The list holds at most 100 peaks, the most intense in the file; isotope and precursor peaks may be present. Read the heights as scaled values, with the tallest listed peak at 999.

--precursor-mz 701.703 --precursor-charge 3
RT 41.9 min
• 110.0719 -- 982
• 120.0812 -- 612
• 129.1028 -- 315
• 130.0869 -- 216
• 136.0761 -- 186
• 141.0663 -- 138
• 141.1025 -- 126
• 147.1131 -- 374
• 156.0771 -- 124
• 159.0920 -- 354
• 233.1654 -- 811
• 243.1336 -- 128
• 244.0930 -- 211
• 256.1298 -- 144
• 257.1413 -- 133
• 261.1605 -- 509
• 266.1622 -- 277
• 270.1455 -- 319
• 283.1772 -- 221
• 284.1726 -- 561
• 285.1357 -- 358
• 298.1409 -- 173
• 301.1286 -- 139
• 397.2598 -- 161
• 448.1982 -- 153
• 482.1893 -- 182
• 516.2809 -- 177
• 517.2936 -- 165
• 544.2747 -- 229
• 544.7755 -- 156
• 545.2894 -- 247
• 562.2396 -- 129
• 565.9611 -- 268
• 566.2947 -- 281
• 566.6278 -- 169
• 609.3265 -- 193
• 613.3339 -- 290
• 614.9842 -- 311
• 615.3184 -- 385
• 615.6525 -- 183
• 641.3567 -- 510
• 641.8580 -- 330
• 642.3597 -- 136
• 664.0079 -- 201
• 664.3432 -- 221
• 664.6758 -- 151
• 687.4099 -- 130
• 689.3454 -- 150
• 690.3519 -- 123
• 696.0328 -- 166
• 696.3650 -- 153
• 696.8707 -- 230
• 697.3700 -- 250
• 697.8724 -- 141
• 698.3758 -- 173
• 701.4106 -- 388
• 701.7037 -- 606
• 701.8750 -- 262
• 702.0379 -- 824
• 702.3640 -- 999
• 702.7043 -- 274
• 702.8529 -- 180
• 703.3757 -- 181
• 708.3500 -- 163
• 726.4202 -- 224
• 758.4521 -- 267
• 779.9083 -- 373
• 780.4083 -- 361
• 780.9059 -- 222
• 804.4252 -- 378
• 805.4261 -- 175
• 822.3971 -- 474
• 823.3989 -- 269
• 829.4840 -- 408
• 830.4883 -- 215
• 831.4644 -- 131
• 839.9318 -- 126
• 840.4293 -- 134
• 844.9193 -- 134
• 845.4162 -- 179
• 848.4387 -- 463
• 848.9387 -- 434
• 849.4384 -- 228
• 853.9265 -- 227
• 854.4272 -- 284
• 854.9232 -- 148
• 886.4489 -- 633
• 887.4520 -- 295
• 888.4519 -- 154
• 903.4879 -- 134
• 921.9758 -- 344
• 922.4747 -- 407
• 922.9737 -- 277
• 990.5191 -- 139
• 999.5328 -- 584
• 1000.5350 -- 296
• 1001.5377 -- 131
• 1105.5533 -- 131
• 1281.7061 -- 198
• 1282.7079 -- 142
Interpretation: LFFHYNPK(cam)LC(cam)LSEIHK
Assignment confidence: likely, 75%
Lower-ranked matches: n/a
Precursor neutral mass: 2102.087 Da
Fragment matches: 147.1131 is y_1, 284.1726 is y_2, 397.2598 is y_3, 613.3339 is y_5, 726.4202 is y_6, 886.4489 is y_7, 999.5328 is y_8, 1281.7061 is y_10, 641.3567 is y_10++, 779.9083 is y_12++, 848.4387 is y_13++, 565.9611 is y_13+++, 921.9758 is y_14++, 614.9842 is y_14+++, 664.0079 is y_15+++, 261.1605 is b_2, 545.2894 is b_4, 708.3500 is b_5, 822.3971 is b_6, 609.3265 is b_9++, 689.3454 is b_10++, 853.9265 is b_13++, 129.1028 is y_1-H2O, 130.0869 is y_1-NH3, 266.1622 is y_2-H2O, 839.9318 is y_13-NH3++, 544.2747 is b_8-NH3++, 844.9193 is b_13-H2O++, 845.4162 is b_13-NH3++, 233.1654 is a_2, 517.2936 is a_4, 696.0328 is precursor-NH3+++, 701.7037 is precursor+++, 243.1336 is EI internal, 257.1413 is FH-CO internal, 283.1772 is PK(cam) internal, 285.1357 is FH internal, 301.1286 is HY internal, 448.1982 is FHY internal, 562.2396 is FHYN internal, 110.0719 is imm H, 120.0812 is imm F, 136.0761 is imm Y, 544.7755 is b_8-NH3++ isotope, 566.2947 is y_13+++ isotope, 566.6278 is y_13+++ 2nd isotope, 615.3184 is y_14+++ isotope, 615.6525 is y_14+++ 2nd isotope, 641.8580 is y_10++ isotope, 642.3597 is y_10++ 2nd isotope, 664.3432 is y_15+++ isotope, 664.6758 is y_15+++ 2nd isotope, 696.3650 is precursor-NH3+++ isotope, 702.0379 is precursor+++ isotope, 780.4083 is y_12++ isotope, 780.9059 is y_12++ 2nd isotope, 823.3989 is b_6 isotope, 840.4293 is y_13-NH3++ isotope, 848.9387 is y_13++ isotope, 849.4384 is y_13++ 2nd isotope, 854.4272 is b_13++ isotope, 854.9232 is b_13++ 2nd isotope, 887.4520 is y_7 isotope, 888.4519 is y_7 2nd isotope, 922.4747 is y_14++ isotope, 922.9737 is y_14++ 2nd isotope, 1000.5350 is y_8 isotope, 1001.5377 is y_8 2nd isotope, 1282.7079 is y_10 isotope

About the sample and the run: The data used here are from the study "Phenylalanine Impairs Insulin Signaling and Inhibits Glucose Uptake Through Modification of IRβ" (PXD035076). This one is from Homo sapiens. Recorded for this sample: strain: HepG2; material: cells; genotype: ectopic expression of FLAG-tagged insulin receptor; extract: anti-FLAG immunoprecipitation of insulin receptor, on-bead trypsin digest. For digestion, trypsin was used. Instrument used: Orbitrap Fusion Lumos. Fragmentation used: HCD.